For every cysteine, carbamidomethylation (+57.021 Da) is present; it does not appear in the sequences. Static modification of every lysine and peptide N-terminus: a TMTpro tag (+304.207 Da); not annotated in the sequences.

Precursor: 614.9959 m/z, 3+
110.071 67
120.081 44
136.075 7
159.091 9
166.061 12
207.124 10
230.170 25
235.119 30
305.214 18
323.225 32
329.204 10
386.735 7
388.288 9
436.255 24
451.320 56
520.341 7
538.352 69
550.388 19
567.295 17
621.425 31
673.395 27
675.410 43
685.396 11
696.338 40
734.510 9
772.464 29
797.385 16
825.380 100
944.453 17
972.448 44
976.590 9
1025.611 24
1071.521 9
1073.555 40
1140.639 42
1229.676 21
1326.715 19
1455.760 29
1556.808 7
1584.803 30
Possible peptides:
* MMEEFVPHSK, 0.99
Modifications: only the fixed ones; Matched intensity: 61%; Protein: Nck-associated protein 1 (Nckap1, P28660); Neutral mass: 1841.966 Da
Explained peaks:
m/z 110.071: Imm-H
m/z 120.081: Imm-F
m/z 207.124: internal-PH-CO
m/z 235.119: internal-PH
m/z 305.214: tag ion
m/z 329.204: y3-H2O++
m/z 386.735: y4++
m/z 436.255: b1
m/z 451.320: y1
m/z 520.341: y2-H2O
m/z 538.352: y2
m/z 567.295: b2
m/z 675.410: y3
m/z 696.338: b3
m/z 772.464: y4
m/z 797.385: a4
m/z 825.380: b4
m/z 944.453: a5
m/z 972.448: b5
m/z 1071.521: b6

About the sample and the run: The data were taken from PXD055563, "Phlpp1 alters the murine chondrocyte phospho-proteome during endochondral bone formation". Biological source: Mus musculus. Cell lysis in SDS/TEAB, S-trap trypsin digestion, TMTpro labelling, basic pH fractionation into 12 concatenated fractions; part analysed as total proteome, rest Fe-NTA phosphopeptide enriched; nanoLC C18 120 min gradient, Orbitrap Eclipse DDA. Digestion was done with trypsin.